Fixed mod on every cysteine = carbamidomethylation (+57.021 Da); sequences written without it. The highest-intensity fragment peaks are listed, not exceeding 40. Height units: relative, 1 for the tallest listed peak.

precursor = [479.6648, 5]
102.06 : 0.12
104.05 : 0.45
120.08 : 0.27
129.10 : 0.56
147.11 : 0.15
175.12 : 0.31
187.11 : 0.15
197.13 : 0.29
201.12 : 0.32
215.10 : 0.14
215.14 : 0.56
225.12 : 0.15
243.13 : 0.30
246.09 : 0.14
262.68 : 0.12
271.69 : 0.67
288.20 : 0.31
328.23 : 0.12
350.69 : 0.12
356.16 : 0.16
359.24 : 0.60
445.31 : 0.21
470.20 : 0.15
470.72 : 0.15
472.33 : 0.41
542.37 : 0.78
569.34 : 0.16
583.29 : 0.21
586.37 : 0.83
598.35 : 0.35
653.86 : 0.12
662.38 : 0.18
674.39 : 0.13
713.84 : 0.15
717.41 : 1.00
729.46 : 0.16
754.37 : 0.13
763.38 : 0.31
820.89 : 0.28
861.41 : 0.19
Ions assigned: 147.11: y1+, 445.31: y4+, 542.37: y5+, 271.69: y5++, 328.23: y6++, 215.10: b2+, 763.38: b13++, 129.10: y1-H2O+, 754.37: b13-H2O++, 187.11: a2+, 102.06: Imm-E, 120.08: Imm-F
Call: VDWKETPQAHVFSVDLPGLKK
Confidence: very likely
PTMs: none
Formula: C111H172N28O31
Calculated monoisotopic mass: 2393.2743 Da
Backbone bonds with an ion: 6 of 20
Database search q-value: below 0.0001
Precursor neutral mass: 2393.288 Da
Order taken from the database: V1-D2, W3-S13, V14-D15, G18-K20

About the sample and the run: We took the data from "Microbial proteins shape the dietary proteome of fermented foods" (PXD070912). Conditions of this sample: material: tempeh; extract: SDS lysate, S-Trap tryptic peptides. Digestion enzyme: trypsin. Spectra were recorded on Orbitrap Exploris 480 using HCD fragmentation.